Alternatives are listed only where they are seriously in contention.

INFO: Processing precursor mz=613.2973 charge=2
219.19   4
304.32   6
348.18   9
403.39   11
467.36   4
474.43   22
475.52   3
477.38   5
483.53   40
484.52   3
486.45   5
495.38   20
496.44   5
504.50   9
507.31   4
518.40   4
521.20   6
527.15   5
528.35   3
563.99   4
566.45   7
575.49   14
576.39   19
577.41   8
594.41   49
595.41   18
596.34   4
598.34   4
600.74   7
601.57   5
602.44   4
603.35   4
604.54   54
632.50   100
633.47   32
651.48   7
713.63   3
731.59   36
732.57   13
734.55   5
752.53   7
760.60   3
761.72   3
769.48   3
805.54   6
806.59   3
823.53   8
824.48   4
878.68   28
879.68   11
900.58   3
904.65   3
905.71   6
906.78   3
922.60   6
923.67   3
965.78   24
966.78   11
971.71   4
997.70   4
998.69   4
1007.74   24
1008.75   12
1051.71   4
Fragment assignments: b2+ = 219.19 | y2+ = 304.32 | b3+ = 348.18 | y3+ = 403.39 | a4+ = 467.36 | y4+ = 474.43 | y4+ 13C = 475.52 | b4-H2O+ = 477.38 | b4+ = 495.38 | b4+ 13C = 496.44 | y9++ = 504.50 | a5+ = 566.45 | y5+ = 575.49 | b5-H2O+ = 576.39 | b5-H2O+ 13C = 577.41 | b5+ = 594.41 | b5+ 13C = 595.41 | parent-H2O++ = 604.54 | y6+ = 632.50 | y6+ 13C = 633.47 | b6+ = 651.48 | y7-H2O+ = 713.63 | y7+ = 731.59 | y7+ 13C = 732.57 | b7-H2O+ = 734.55 | b7+ = 752.53 | b8-H2O+ = 805.54 | b8-H2O+ 13C = 806.59 | b8+ = 823.53 | b8+ 13C = 824.48 | y8+ = 878.68 | y8+ 13C = 879.68 | b9-H2O+ = 904.65 | b9+ = 922.60 | b9+ 13C = 923.67 | y9+ = 1007.74 | y9+ 13C = 1008.75 | b10+ = 1051.71
Best match: SMEFVGTAVER
Conf.: almost certain, 99%
Modified residues: none; Formula: C52H84N14O18S; Calculated monoisotopic mass: 1224.5809 Da; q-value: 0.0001; Precursor neutral mass: 1224.580 Da

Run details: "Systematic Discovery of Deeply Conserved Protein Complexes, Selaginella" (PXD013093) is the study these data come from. Source organism: Selaginella moellendorffii. Experimental condition: run type: fraction series; material: green tissue; extract: native protein extract, size exclusion chromatography; fraction: SEC fraction 26. Protein cleavage by trypsin. Instrument = Orbitrap Fusion Lumos. Fragments were measured at unit resolution, so match them within 0.5 m/z.